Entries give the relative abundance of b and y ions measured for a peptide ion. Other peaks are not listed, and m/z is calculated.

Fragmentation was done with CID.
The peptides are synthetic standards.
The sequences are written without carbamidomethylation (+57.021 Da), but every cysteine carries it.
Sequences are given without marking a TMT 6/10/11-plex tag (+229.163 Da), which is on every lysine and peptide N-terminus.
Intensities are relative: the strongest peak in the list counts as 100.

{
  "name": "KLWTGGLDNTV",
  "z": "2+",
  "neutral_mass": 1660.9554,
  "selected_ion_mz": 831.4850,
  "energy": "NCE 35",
  "data": {"522.834": [2, "b5^2"], "551.345": [8, "b6^2"], "587.428": [7, "b1"], "607.887": [6, "b7^2"], "665.400": [100, "b8^2"], "675.331": [1, "y7"], "700.512": [6, "b2"], "722.422": [38, "b9^2"], "772.945": [40, "b10^2"], "776.378": [2, "y8"], "886.591": [7, "b3"], "962.458": [2, "y9"], "987.639": [5, "b4"], "1044.661": [2, "b5"], "1101.682": [2, "b6"], "1214.766": [3, "b7"], "1329.793": [2, "b8"]}
}

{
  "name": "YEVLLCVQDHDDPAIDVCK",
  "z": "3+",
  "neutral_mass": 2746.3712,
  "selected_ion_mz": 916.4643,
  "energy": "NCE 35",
  "data": {"375.704": [1, "y4^2"], "376.276": [6, "y1"], "393.234": [2, "b1"], "522.276": [7, "b2"], "536.306": [8, "y2"], "621.345": [5, "b3"], "635.375": [21, "y3"], "699.848": [6, "y10^2"], "734.429": [13, "b4"], "743.882": [6, "b10^2"], "750.402": [21, "y4"], "757.361": [5, "y11^2"], "801.395": [22, "b11^2"], "847.513": [13, "b5"], "858.909": [100, "b12^2"], "863.486": [14, "y5"], "870.925": [4, "y13^2"], "934.523": [4, "y6"], "942.954": [12, "b14^2"], "950.940": [4, "y14^2"], "999.496": [10, "b15^2"], "1007.543": [10, "b6"], "1031.576": [69, "y7"], "1057.009": [22, "b16^2"], "1064.024": [4, "y16^2"], "1106.612": [11, "b7"], "1113.558": [4, "y17^2"], "1146.603": [12, "y8"], "1178.080": [1, "y18^2"], "1234.670": [7, "b8"], "1261.630": [7, "y9"], "1349.697": [11, "b9"], "1398.688": [2, "y10"], "1601.783": [1, "b11"], "1716.810": [3, "b12"]}
}

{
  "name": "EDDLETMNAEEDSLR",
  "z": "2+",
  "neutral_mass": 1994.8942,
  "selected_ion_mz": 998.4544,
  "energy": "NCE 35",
  "data": {"359.213": [9, "b1"], "375.235": [25, "y3"], "474.240": [39, "b2"], "490.262": [10, "y4"], "589.267": [100, "b3"], "619.305": [16, "y5"], "702.351": [15, "b4"], "748.347": [4, "y6"], "819.384": [12, "y7"], "831.393": [39, "b5"], "932.441": [19, "b6"], "933.427": [24, "y8"], "1063.482": [13, "b7"], "1064.468": [19, "y9"], "1165.515": [37, "y10"], "1177.524": [15, "b8"], "1248.562": [13, "b9"], "1294.558": [16, "y11"], "1377.604": [22, "b10"], "1407.642": [87, "y12"], "1506.647": [13, "b11"], "1522.669": [34, "y13"], "1621.674": [39, "b12"], "1637.696": [10, "y14"], "1708.706": [3, "b13"], "1821.790": [6, "b14"]}
}

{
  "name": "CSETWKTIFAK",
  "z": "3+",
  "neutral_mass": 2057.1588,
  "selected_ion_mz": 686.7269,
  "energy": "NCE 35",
  "data": {"376.276": [39, "y1"], "390.201": [14, "b1"], "447.313": [37, "y2"], "477.233": [9, "b2"], "583.389": [25, "y6^2"], "594.381": [100, "y3"], "606.275": [30, "b3"], "625.834": [97, "b6^2"], "676.358": [59, "b7^2"], "707.465": [46, "y4"], "726.953": [33, "y8^2"], "732.900": [95, "b8^2"], "791.474": [21, "y9^2"], "806.434": [56, "b9^2"], "808.513": [48, "y5"], "834.990": [53, "y10^2"], "841.952": [24, "b10^2"], "893.402": [10, "b5"], "1165.771": [2, "y6"], "1250.660": [2, "b6"], "1351.850": [2, "y7"], "1464.792": [2, "b8"]}
}

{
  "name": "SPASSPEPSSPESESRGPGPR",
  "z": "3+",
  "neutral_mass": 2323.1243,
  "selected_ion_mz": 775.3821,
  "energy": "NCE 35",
  "data": {"317.202": [9, "b1"], "363.704": [9, "y7^2"], "426.246": [3, "y4"], "471.741": [7, "y9^2"], "483.267": [7, "y5"], "485.292": [3, "b3"], "572.324": [4, "b4"], "584.789": [6, "y11^2"], "628.305": [3, "y12^2"], "659.356": [11, "b5"], "720.347": [100, "y14^2"], "726.401": [3, "y7"], "833.395": [12, "y16^2"], "876.911": [4, "y17^2"], "885.452": [38, "b7"], "920.427": [4, "y18^2"], "921.439": [7, "b16^2"], "942.475": [2, "y9"], "949.950": [3, "b17^2"], "955.946": [1, "y19^2"], "1004.472": [33, "y20^2"], "1026.987": [1, "b19^2"], "1069.536": [2, "b9"], "1075.514": [7, "b20^2"], "1156.568": [2, "b10"], "1168.571": [2, "y11"], "1382.664": [2, "b12"], "1598.738": [2, "b14"]}
}

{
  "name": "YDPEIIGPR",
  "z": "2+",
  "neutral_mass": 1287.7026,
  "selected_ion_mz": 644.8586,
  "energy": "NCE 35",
  "data": {"329.193": [1, "y3"], "393.234": [5, "b1"], "442.277": [2, "y4"], "508.260": [100, "b2"], "555.361": [16, "y5"], "734.356": [12, "b4"], "781.457": [98, "y7"], "847.440": [5, "b5"], "896.484": [4, "y8"], "960.524": [7, "b6"], "1017.545": [3, "b7"]}
}

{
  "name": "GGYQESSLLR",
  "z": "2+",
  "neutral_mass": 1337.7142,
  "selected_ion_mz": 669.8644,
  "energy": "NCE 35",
  "data": {"287.192": [7, "b1"], "288.203": [7, "y2"], "344.213": [10, "b2"], "352.701": [1, "y6^2"], "401.287": [5, "y3"], "416.730": [5, "y7^2"], "488.319": [7, "y4"], "498.261": [1, "y8^2"], "507.276": [28, "b3"], "526.772": [1, "y9^2"], "575.351": [100, "y5"], "635.335": [51, "b4"], "704.394": [12, "y6"], "764.378": [95, "b5"], "832.452": [13, "y7"], "851.410": [22, "b6"], "938.442": [44, "b7"], "995.516": [10, "y8"], "1051.526": [53, "b8"], "1052.537": [46, "y9"], "1164.610": [55, "b9"]}
}

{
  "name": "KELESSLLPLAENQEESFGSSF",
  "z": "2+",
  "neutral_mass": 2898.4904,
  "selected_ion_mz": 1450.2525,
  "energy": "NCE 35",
  "data": {"587.428": [2, "b1"], "716.471": [3, "b2"], "829.555": [3, "b3"], "942.048": [2, "b13^2"], "958.597": [9, "b4"], "1006.077": [4, "b14^2"], "1017.416": [1, "y9"], "1045.629": [4, "b5"], "1070.599": [5, "b15^2"], "1131.459": [2, "y10"], "1132.661": [7, "b6"], "1135.120": [10, "b16^2"], "1178.636": [7, "b17^2"], "1245.745": [28, "b7"], "1252.170": [3, "b18^2"], "1280.681": [5, "b19^2"], "1324.197": [3, "b20^2"], "1331.539": [3, "y12"], "1358.830": [100, "b8"], "1367.713": [3, "b21^2"], "1541.675": [23, "y14"], "1568.966": [10, "b10"], "1640.004": [7, "b11"], "1654.760": [4, "y15"], "1769.046": [7, "b12"], "1883.089": [3, "b13"]}
}

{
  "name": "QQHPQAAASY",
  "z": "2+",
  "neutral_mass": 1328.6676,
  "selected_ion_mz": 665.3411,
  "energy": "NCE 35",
  "data": {"269.113": [2, "y2"], "340.150": [2, "y3"], "358.229": [2, "b1"], "411.187": [5, "y4"], "422.701": [1, "y8^2"], "424.732": [21, "b5^2"], "460.251": [42, "b6^2"], "482.225": [7, "y5"], "486.287": [7, "b2"], "495.770": [82, "b7^2"], "531.288": [100, "b8^2"], "574.804": [42, "b9^2"], "610.283": [1, "y6"], "623.346": [58, "b3"], "707.336": [25, "y7"], "844.395": [2, "y8"], "848.458": [8, "b5"], "919.495": [3, "b6"], "990.532": [6, "b7"], "1061.569": [1, "b8"]}
}

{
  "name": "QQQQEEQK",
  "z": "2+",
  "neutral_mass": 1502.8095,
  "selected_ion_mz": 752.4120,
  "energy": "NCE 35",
  "data": {"358.229": [42, "b1"], "376.276": [35, "y1"], "445.743": [2, "y5^2"], "486.287": [45, "b2"], "504.334": [78, "y2"], "509.772": [8, "y6^2"], "614.346": [28, "b3"], "633.377": [99, "y3"], "762.419": [11, "y4"], "871.447": [75, "b5"], "890.478": [39, "y5"], "1000.490": [100, "b6"], "1018.537": [34, "y6"], "1128.548": [39, "b7"], "1146.595": [92, "y7"]}
}

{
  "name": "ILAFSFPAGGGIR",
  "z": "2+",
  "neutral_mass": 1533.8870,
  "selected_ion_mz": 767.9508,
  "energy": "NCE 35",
  "data": {"288.203": [1, "y2"], "314.182": [2, "y7^2"], "343.254": [70, "b1"], "345.224": [4, "y3"], "402.246": [3, "y4"], "431.233": [2, "y9^2"], "456.338": [58, "b2"], "459.267": [5, "y5"], "504.767": [4, "y10^2"], "527.375": [67, "b3"], "530.305": [31, "y6"], "540.285": [8, "y11^2"], "596.827": [5, "y12^2"], "627.357": [53, "y7"], "674.444": [48, "b4"], "761.476": [25, "b5"], "774.426": [18, "y8"], "861.458": [47, "y9"], "908.544": [29, "b6"], "1005.597": [6, "b7"], "1008.526": [64, "y10"], "1076.634": [12, "b8"], "1079.563": [72, "y11"], "1133.656": [4, "b9"], "1190.677": [4, "b10"], "1192.647": [100, "y12"], "1247.699": [9, "b11"], "1360.783": [10, "b12"]}
}

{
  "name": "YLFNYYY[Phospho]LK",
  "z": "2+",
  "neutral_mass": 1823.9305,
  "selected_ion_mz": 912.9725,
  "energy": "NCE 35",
  "data": {"376.276": [53, "y1"], "393.234": [59, "b1"], "448.230": [1, "y4^2"], "489.360": [23, "y2"], "506.318": [67, "b2"], "586.783": [3, "y6^2"], "653.386": [60, "b3"], "660.317": [2, "y7^2"], "716.859": [2, "y8^2"], "732.389": [33, "y3"], "767.429": [76, "b4"], "895.453": [100, "y4"], "930.492": [43, "b5"], "1058.516": [65, "y5"], "1093.556": [33, "b6"], "1172.559": [52, "y6"], "1319.627": [62, "y7"], "1336.585": [23, "b7"], "1432.712": [41, "y8"], "1449.669": [35, "b8"]}
}